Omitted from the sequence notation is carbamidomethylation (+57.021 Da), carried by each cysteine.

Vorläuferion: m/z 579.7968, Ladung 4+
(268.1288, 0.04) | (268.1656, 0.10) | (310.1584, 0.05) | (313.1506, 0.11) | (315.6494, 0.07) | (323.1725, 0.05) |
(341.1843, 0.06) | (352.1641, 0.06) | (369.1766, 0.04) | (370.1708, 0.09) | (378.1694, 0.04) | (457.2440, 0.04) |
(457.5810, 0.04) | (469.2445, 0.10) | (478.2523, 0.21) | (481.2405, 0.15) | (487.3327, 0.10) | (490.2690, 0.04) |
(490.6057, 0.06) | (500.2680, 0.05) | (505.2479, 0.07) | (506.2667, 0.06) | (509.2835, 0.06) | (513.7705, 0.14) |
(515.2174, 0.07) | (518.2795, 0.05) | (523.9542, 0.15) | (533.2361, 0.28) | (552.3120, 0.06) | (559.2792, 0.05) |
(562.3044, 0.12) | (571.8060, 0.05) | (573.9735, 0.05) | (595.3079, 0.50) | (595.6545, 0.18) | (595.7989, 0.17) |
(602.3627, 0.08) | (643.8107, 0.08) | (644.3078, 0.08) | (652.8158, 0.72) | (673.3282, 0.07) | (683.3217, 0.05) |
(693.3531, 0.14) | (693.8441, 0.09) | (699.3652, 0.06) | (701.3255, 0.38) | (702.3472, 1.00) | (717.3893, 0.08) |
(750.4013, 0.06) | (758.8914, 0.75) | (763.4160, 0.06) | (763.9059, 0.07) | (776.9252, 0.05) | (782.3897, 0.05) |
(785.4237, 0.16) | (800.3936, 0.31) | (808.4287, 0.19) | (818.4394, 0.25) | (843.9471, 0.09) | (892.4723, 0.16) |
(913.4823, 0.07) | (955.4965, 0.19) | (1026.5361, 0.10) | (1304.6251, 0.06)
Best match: YGPSGAPAVLVDYAHTDDALKR
Confidence: very strong
Formula: C103H158N28O33; Mass error: +1.5 ppm; Matched intensity: 74%; Backbone bonds with an ion: 14 of 21; Source protein: UDP-N-acetylmuramoyl-L-alanyl-D-glutamate--2,6-diaminopimelate ligase (murE, A0AAE6KUS8); Protein positions: 342-363; Taxon: Myxococcus xanthus; Peptide ends: one end was not made by the enzyme
Peak labels: 268.1656 internal-PAV, 313.1506 internal-PSGA, 378.1694 internal-VDY, 469.2445 y8-H2O 2+, 478.2523 y8 2+, 481.2405 internal-PSGAPA, 487.3327 y4, 506.2667 y13 3+, 513.7705 y9 2+, 533.2361 b6, 595.3079 y10 2+, 602.3627 y5, 643.8107 y11-H2O 2+, 644.3078 y11-NH3 2+, 652.8158 y11 2+, 673.3282 a8, 683.3217 b8-H2O, 693.8441 y12-NH3 2+, 699.3652 y20 3+, 701.3255 b8, 702.3472 y12 2+, 717.3893 y6, 758.8914 y13 2+, 782.3897 b9-H2O, 800.3936 b9, 808.4287 y14 2+, 818.4394 y7, 843.9471 y15 2+, 892.4723 y16 2+, 913.4823 b10, 955.4965 y8, 1026.5361 y9, 1304.6251 y11

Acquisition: The specimen is from Myxococcus xanthus. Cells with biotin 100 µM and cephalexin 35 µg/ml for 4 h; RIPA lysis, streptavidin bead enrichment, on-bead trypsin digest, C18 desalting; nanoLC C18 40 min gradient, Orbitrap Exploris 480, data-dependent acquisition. Digestion of the proteins employed trypsin. Note that the data were acquired on Orbitrap Exploris 480 with HCD fragmentation.